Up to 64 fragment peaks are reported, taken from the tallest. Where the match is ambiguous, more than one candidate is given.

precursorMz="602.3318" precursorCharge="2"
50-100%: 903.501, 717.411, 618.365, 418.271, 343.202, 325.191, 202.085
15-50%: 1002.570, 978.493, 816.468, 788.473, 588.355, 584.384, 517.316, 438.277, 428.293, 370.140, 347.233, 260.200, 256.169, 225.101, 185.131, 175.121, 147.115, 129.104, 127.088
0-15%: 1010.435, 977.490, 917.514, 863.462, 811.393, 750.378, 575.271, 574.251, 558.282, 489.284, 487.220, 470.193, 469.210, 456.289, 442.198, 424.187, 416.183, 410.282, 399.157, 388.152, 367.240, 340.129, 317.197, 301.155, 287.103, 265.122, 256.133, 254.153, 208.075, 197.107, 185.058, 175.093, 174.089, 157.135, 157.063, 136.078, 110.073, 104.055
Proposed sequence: SNVDAVTSIAAR
Est. probability: 90%
Molecular formula: C49H86N16O19
Matched intensity: 36%
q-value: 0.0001
Observed mass: 1202.649 Da
Order not shown by the fragments: S1-N2, S8-I9
Identified fragments: [(174.089, "a2"), (175.121, "y1"), (185.058, "b2-NH3"), (202.085, "b2"), (256.169, "int. IAA"), (301.155, "b3"), (317.197, "y3"), (343.202, "int. SIAA"), (399.157, "b4-NH3"), (416.183, "b4"), (469.210, "b5-H2O"), (470.193, "b5-NH3"), (487.220, "b5"), (517.316, "y5"), (618.365, "y6"), (788.473, "y8"), (903.501, "y9"), (1002.570, "y10")]

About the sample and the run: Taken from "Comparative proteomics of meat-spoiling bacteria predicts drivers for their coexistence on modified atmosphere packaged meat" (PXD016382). Experimental condition: material: bacterial cells; medium: meat simulation medium; time: exponential growth phase. The protease used was trypsin. Data were collected with HCD fragmentation on Q Exactive HF-X.